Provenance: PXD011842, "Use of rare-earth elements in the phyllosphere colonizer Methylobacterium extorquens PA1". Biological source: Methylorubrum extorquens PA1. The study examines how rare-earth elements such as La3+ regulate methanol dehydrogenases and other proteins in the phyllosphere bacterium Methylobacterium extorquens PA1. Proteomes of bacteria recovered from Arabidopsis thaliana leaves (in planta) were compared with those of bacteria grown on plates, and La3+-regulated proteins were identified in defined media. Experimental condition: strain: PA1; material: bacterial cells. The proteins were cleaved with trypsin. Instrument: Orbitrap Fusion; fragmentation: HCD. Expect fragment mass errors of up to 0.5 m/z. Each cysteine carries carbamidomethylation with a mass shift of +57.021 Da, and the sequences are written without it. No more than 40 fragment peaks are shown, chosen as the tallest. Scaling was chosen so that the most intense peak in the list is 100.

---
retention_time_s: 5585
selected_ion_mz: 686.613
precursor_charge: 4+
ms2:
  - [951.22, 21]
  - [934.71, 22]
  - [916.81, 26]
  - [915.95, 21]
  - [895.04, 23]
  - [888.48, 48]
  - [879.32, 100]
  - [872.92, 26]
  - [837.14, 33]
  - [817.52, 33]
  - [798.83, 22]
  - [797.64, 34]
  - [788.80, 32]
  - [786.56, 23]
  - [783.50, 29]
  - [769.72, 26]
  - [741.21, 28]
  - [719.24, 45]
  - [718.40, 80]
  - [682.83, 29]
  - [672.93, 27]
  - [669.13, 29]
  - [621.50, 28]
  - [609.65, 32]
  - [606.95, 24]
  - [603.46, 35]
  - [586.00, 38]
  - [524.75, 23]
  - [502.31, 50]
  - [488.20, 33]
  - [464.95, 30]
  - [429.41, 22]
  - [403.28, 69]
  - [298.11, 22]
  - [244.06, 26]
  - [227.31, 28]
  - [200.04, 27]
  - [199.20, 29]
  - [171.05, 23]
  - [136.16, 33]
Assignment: TPLIISGPVDDRSELYVAVDTVMPR [almost certain]
PTMs: none
Share of listed intensity explained: 44%
Backbone bonds with an ion: 10 of 24
Taxon: Methylorubrum extorquens
Residues the ladder does not order: T1-P2, L3-E14, M23-R25
Ion assignments:
m/z 136.16: imm Y
m/z 199.20: b2+
m/z 403.28: y3+
m/z 502.31: y4+
m/z 603.46: y5+
m/z 718.40: y6+
m/z 719.24: y6+ 13C
m/z 741.21: b14++
m/z 797.64: b15++
m/z 817.52: y7+
m/z 879.32: b16++
m/z 888.48: y8+